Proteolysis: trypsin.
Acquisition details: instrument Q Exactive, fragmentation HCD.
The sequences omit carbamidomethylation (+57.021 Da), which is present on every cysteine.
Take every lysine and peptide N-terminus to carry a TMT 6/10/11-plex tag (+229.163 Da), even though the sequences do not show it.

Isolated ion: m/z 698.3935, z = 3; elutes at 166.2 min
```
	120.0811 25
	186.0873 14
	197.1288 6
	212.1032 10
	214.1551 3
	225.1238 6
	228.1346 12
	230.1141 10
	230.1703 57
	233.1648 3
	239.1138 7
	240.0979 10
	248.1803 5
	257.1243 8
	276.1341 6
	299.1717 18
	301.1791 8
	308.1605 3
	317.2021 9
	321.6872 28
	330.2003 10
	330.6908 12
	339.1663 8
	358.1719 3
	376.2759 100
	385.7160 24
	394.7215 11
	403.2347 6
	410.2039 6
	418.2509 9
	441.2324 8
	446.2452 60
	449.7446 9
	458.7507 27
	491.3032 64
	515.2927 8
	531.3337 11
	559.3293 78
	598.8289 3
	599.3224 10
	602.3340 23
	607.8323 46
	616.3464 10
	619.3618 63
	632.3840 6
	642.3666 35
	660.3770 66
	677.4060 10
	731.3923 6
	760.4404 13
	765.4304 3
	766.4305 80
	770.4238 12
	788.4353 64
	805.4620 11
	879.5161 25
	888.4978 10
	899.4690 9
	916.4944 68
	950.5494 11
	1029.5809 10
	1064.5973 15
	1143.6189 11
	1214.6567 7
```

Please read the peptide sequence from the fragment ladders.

With m/z 698.3935 and charge 3+, the precursor has a neutral mass of 2092.159 Da.

y ions, from the C-terminus, starting at water plus a proton (19.018):
y1 376.2759: +357.2581 = K(+229.16)
y2 491.3032: +115.0273 = D
y3 619.3618: +128.0586 = Q
y4 766.4305: +147.0687 = F
y5 879.5161: +113.0856 = L/I
y6 950.5494: +71.0333 = A
y7 1064.5973: +114.0479 = N
Last y ion to MH+: 1028.57 = unidentified residues

b ladder, starting at 1.007 for a proton, read from the N-terminus:
b1 317.2021: +316.1948 = S with the terminal +229.16
b2 446.2452: +129.0431 = E
b3 559.3293: +113.0841 = L/I
b4 660.3770: +101.0477 = T
b5 788.4353: +128.0583 = Q
b6 916.4944: +128.0591 = Q
b7 1029.5809: +113.0865 = L/I
b8 1143.6189: +114.0380 = N
b9 1214.6567: +71.0378 = A

With a calculated mass of 2092.157 Da, SELTQQLNALFQDK is the matched peptide. Caveat: nothing in these steps tells L from I.

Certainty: 99%
Explained peaks: F immonium at 120.08, int(NA) at 186.09, int(TQ-H2O) at 212.10, int(LN) at 228.13, int(TQ) at 230.11, intact tag at 230.17, int(QQ) at 257.12, int(FQ) at 276.13, int(LNA) at 299.17, y3-H2O²⁺ at 301.18, b1 at 317.20, int(TQQ) at 358.17, y1 at 376.28, a2 at 418.25, b2 at 446.25, y2 at 491.30, a3 at 531.33, b3 at 559.33, y3-NH3 at 602.33, y3 at 619.36, a4 at 632.38, b4-H2O at 642.37, b4 at 660.38, a5 at 760.44, y4 at 766.43, b5-H2O at 770.42, b5 at 788.44, y5 at 879.52, a6 at 888.50, b6-NH3 at 899.47, b6 at 916.49, y6 at 950.55, b7 at 1029.58, y7 at 1064.60, b8 at 1143.62, b9 at 1214.66